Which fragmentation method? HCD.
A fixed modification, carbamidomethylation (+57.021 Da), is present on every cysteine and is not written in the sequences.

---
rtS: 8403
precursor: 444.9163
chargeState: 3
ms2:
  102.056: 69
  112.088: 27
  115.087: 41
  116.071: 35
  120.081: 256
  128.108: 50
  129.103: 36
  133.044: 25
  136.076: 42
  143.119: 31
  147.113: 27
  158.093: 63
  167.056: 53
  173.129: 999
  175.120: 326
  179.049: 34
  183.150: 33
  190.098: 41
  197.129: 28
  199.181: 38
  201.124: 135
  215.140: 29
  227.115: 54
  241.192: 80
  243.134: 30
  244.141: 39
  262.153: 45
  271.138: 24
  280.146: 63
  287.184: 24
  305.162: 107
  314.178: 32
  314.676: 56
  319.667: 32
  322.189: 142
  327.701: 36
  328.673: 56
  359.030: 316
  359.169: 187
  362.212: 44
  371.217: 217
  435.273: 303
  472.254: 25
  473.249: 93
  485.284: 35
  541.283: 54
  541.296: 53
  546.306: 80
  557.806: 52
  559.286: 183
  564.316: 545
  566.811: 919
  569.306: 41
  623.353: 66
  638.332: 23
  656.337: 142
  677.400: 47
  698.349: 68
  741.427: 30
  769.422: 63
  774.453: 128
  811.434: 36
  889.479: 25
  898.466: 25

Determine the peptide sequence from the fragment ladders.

With a charge of 3+, the precursor at m/z 444.9163 amounts to 1331.727 Da as a neutral molecule.

y ions in order from the C-terminus, measured from water plus a proton (19.018):
y1 175.120: +156.102 = R
y2 322.189: +147.069 = F
y3 435.273: +113.084 = L/I
y4 564.316: +129.043 = E
y5 677.400: +113.084 = L/I
y6 774.453: +97.053 = P
y7 889.479: +115.026 = D
MH+ minus the last y ion: 443.26 = residues left unassigned

b series, reading in from the N-terminus, initial value a proton (1.007):
b2 201.124: +200.117 = possibly L/I + S, or T + V
b? 559.286: +358.162 = residues left unassigned
b? 656.337: +97.051 = P
b? 769.422: +113.085 = L/I
b? 898.466: +129.044 = E
Delta mass, final b ion to full peptide (MH+ minus water): 416.26 = residues left unassigned

Given the precursor mass, the b ion at 201.124 and the y ion at 889.479 break bonds that are 243.14 apart: possibly D + K, or R + S

From these steps alone: <200.117><243.14>DPLELFR. Leu and Ile weigh the same, so both are written L.

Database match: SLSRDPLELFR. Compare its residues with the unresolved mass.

200.117: SL, 200.116 by calculation
243.14: SR, 243.133 by calculation
The whole peptide comes to 1331.720 Da, against 1331.727 measured.

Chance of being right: 99%
Peak labels:
mz,ion
102.056,immonium E
112.088,immonium R-NH3
120.081,immonium F
158.093,y(1)-NH3
173.129,a(2)
175.120,y(1)
201.124,b(2)
215.140,int. LE-CO
243.134,int. LE
244.141,int. SR
271.138,b(5)-H2O²⁺
280.146,b(5)²⁺
305.162,y(2)-NH3
319.667,b(6)-H2O²⁺
322.189,y(2)
328.673,b(6)²⁺
359.169,int. SRD
435.273,y(3)
472.254,int. LSRD
546.306,y(4)-H2O
557.806,y(9)-H2O²⁺
559.286,b(5)
564.316,y(4)
566.811,y(9)²⁺
623.353,y(10)²⁺
638.332,b(6)-H2O
656.337,b(6)
677.400,y(5)
741.427,a(7)
769.422,b(7)
774.453,y(6)
889.479,y(7)
898.466,b(8)